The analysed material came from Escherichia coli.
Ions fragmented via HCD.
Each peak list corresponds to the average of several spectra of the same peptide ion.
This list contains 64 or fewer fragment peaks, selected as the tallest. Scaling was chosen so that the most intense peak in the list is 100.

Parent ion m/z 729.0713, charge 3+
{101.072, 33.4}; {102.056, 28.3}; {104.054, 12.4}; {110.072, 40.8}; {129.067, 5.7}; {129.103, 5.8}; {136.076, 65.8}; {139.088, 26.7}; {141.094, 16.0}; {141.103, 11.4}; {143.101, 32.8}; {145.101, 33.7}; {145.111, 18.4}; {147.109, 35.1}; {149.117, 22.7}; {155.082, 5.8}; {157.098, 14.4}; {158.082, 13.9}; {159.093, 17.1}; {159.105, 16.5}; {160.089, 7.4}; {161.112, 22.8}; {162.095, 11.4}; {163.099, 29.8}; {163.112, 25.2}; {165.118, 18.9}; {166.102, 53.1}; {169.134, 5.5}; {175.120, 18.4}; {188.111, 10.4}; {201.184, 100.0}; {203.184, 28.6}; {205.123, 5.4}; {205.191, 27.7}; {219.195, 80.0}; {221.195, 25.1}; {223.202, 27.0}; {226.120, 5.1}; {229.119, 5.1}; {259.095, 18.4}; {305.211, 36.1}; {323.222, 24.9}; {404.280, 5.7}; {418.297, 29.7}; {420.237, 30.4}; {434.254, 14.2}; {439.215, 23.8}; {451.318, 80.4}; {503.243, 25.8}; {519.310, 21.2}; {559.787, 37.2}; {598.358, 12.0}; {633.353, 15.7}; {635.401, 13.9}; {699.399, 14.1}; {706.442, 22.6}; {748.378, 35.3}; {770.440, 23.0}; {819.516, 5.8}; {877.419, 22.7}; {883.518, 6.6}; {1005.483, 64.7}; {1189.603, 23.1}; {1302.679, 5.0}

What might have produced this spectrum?
[iTRAQ8plex]-DVNDEQLALIATM[Oxidation]K[iTRAQ8plex]
Confidence: 0.99

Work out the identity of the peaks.
451.318 (y(1)), 598.358 (y(2)), 699.399 (y(3)), 770.440 (y(4)), 883.518 (y(5)), 420.237 (b(1)), 519.310 (b(2)), 633.353 (b(3)), 748.378 (b(4)), 877.419 (b(5)), 1005.483 (b(6)), 1189.603 (b(8)), 1302.679 (b(9)), 635.401 (y(3)-CH4SO), 706.442 (y(4)-CH4SO), 819.516 (y(5)-CH4SO), 101.072 (imm(Q)), 102.056 (imm(E)), 104.054 (imm(M)), 305.211 (tag ion)

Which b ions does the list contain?
b1, b2, b3, b4, b5, b6, b8 and b9.

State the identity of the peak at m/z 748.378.
mz=748.378; ion=b(4); description=the first 4 residues (DVND), charge 1+

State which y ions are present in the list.
y1, y2, y3, y4 and y5.

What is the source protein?
Xaa-Pro dipeptidase (pepQ, P21165), residues 276 to 289.